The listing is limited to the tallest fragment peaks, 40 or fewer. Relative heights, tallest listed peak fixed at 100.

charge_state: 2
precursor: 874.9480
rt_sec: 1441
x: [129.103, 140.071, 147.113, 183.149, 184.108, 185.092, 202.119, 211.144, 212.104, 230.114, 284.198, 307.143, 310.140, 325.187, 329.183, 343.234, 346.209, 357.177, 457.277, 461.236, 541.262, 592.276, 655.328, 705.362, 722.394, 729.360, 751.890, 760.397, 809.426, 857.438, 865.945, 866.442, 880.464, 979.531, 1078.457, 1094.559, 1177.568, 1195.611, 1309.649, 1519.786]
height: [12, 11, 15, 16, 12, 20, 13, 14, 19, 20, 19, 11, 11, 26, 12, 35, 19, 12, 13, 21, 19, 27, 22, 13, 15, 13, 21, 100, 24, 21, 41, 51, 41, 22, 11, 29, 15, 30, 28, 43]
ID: QTPLNTDVASHQNPVK
Estimated confidence: confident, 99%
Next best: -
Modified residues: none
Calculated mass: 1747.8853 Da
Mass error: -2.2 ppm
Backbone bonds with an ion: 11 of 15
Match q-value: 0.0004
Measured neutral mass: 1747.881 Da
Peak labels: y1-H2O = 129.10; y1 = 147.11; internal-PL-CO = 183.15; a2 = 202.12; internal-PL = 211.14; b2-H2O = 212.10; b2 = 230.11; b3-NH3 = 310.14; internal-PLN = 325.19; internal-LNT = 329.18; y3 = 343.23; y4 = 457.28; internal-PLNTD = 541.26; y12++ = 655.33; y6-NH3 = 705.36; y6 = 722.39; y14-NH3++ = 751.89; y14++ = 760.40; y7 = 809.43; prec-H2O++ = 865.95; prec-NH3++ = 866.44; y8 = 880.46; y9 = 979.53; y10 = 1094.56; y11 = 1195.61; y12 = 1309.65; y14 = 1519.79

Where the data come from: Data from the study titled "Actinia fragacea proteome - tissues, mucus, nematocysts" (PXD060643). The sample was obtained from Actinia fragacea. Recorded for this sample: extract: SDT buffer protein extract, trypsin digest. Protein digestion was performed with trypsin. How were the spectra acquired? On Q Exactive HF, using HCD.